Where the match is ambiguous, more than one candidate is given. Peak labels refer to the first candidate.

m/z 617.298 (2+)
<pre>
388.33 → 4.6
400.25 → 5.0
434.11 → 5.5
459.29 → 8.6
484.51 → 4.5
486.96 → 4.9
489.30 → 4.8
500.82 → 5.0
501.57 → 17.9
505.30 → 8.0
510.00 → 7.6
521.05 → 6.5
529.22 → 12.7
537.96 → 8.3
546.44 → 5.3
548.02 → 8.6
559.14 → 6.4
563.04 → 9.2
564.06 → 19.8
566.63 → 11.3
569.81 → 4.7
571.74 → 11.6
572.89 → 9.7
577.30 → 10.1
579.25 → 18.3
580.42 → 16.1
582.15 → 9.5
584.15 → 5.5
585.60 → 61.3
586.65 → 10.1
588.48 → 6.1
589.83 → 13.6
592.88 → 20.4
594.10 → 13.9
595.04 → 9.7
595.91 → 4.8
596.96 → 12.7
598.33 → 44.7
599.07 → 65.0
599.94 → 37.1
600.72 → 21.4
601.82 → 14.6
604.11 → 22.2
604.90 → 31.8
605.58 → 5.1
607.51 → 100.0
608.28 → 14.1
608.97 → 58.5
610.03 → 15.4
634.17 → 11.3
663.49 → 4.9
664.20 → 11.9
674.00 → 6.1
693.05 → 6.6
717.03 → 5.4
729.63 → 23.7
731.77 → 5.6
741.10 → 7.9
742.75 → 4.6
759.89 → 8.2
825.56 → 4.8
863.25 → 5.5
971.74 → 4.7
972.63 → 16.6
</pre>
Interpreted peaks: 400.25 is y3, 501.57 is y4, 729.63 is y6, 972.63 is y9, 505.30 is b5, 484.51 is y4-NH3
Possible identities:
  NM[Oxidation]GADVETRPK [0.90]
Formula: C49H84N16O19S
Backbone bonds with an ion: 4 of 10
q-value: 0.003
Measured neutral mass: 1232.581 Da
Order taken from the database: N1-M2, G3-D5, V6-E7, R9-K11

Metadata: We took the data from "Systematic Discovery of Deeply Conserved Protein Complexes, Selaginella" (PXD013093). The material is from Selaginella moellendorffii. Sample conditions: run type: fraction series; material: green tissue; extract: native protein extract, size exclusion chromatography; fraction: SEC fraction 05. Digest: trypsin. Analysis was carried out on Orbitrap Fusion Lumos. The fragment scans are low resolution (about ±0.5 m/z).